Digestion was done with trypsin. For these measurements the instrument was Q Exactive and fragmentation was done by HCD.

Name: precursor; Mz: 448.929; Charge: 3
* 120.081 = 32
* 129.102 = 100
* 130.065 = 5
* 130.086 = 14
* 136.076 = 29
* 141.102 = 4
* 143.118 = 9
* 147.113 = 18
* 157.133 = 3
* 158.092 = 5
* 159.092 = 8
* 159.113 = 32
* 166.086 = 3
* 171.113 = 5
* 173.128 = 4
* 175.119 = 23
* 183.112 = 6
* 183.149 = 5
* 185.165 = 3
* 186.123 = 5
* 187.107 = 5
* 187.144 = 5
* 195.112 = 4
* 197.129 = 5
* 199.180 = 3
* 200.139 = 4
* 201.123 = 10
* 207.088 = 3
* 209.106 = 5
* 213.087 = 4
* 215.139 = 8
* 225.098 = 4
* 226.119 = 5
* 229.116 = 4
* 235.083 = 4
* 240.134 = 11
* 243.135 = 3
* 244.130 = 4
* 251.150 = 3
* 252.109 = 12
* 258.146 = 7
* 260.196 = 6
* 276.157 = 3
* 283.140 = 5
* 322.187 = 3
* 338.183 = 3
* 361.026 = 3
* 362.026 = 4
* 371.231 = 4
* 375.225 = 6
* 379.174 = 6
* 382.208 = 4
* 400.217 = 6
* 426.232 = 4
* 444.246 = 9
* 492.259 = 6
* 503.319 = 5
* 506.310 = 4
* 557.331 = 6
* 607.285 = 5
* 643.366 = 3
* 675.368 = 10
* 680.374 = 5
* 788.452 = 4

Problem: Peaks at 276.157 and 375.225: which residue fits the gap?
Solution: The gap amounts to 99.068; the matching residue is valine (V) at residue mass 99.068.

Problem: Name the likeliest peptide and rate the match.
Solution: SVKEILGDKVEK
Reliability: 0.99

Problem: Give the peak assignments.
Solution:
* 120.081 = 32 [?]
* 129.102 = 100 [y1-H2O]
* 130.065 = 5 [?]
* 130.086 = 14 [y1-NH3]
* 136.076 = 29 [?]
* 141.102 = 4 [?]
* 143.118 = 9 [?]
* 147.113 = 18 [y1]
* 157.133 = 3 [?]
* 158.092 = 5 [?]
* 159.092 = 8 [?]
* 159.113 = 32 [a2]
* 166.086 = 3 [?]
* 171.113 = 5 [?]
* 173.128 = 4 [?]
* 175.119 = 23 [?]
* 183.112 = 6 [?]
* 183.149 = 5 [?]
* 185.165 = 3 [?]
* 186.123 = 5 [?]
* 187.107 = 5 [b2]
* 187.144 = 5 [?]
* 195.112 = 4 [?]
* 197.129 = 5 [?]
* 199.180 = 3 [?]
* 200.139 = 4 [?]
* 201.123 = 10 [?]
* 207.088 = 3 [?]
* 209.106 = 5 [?]
* 213.087 = 4 [?]
* 215.139 = 8 [?]
* 225.098 = 4 [?]
* 226.119 = 5 [?]
* 229.116 = 4 [?]
* 235.083 = 4 [?]
* 240.134 = 11 [?]
* 243.135 = 3 [?]
* 244.130 = 4 [?]
* 251.150 = 3 [?]
* 252.109 = 12 [?]
* 258.146 = 7 [y2-H2O]
* 260.196 = 6 [?]
* 276.157 = 3 [y2]
* 283.140 = 5 [?]
* 322.187 = 3 [?]
* 338.183 = 3 [?]
* 361.026 = 3 [?]
* 362.026 = 4 [?]
* 371.231 = 4 [int. KEI]
* 375.225 = 6 [y3]
* 379.174 = 6 [?]
* 382.208 = 4 [?]
* 400.217 = 6 [int. GDKV]
* 426.232 = 4 [b4-H2O]
* 444.246 = 9 [b4]
* 492.259 = 6 [?]
* 503.319 = 5 [y4]
* 506.310 = 4 [?]
* 557.331 = 6 [b5]
* 607.285 = 5 [?]
* 643.366 = 3 [?]
* 675.368 = 10 [y6]
* 680.374 = 5 [?]
* 788.452 = 4 [y7]

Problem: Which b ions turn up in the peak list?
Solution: b2, b4 and b5.

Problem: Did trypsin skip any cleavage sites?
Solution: 2; cleavage was missed after K3 and K9.

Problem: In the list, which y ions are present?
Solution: y1, y2, y3, y4, y6 and y7.

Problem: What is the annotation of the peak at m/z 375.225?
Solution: The peak at m/z 375.225 belongs to y3, i.e. the last 3 residues (VEK), charge 1+.